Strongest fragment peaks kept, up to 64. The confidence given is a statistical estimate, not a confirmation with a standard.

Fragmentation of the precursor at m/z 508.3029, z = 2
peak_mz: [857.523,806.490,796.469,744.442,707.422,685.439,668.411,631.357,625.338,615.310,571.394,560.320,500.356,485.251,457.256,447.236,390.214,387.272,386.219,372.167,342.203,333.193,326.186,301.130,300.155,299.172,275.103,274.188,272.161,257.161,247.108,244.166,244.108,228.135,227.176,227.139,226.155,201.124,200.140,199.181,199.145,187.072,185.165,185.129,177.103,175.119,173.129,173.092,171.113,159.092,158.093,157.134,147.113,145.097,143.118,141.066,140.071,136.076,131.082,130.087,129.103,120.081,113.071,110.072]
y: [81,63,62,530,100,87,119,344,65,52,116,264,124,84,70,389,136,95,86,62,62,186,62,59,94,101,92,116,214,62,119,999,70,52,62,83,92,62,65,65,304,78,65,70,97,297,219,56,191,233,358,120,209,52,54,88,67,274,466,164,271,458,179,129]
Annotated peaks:
147.113 → y1
333.193 → y2
390.214 → y3
447.236 → y4
560.320 → y5
631.357 → y6
744.442 → y7
857.523 → y8
272.161 → b2
129.103 → y1-18
130.087 → y1-17
131.082 → a1
244.166 → a2
143.118 → int(IG-28)
157.134 → int(LA-28)
171.113 → int(IG)
185.129 → int(LA)
199.181 → int(LL-28)
227.176 → int(LL)
228.135 → int(IGG)
244.108 → int(GW)
299.172 → int(AIGG)
301.130 → int(GGW)
159.092 → Imm-W
Sequence: [+57.0215]-TLLAIGGWK
ID confidence: 0.80

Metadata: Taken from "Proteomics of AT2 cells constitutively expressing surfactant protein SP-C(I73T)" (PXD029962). Sample: Mus musculus. Conditions of this sample: strain: C57BL/6J; material: isolated lung alveolar type 2 cells; genotype: wild type (WT/CreERT). The peptides result from digestion with trypsin. Acquisition: HCD on Q Exactive HF.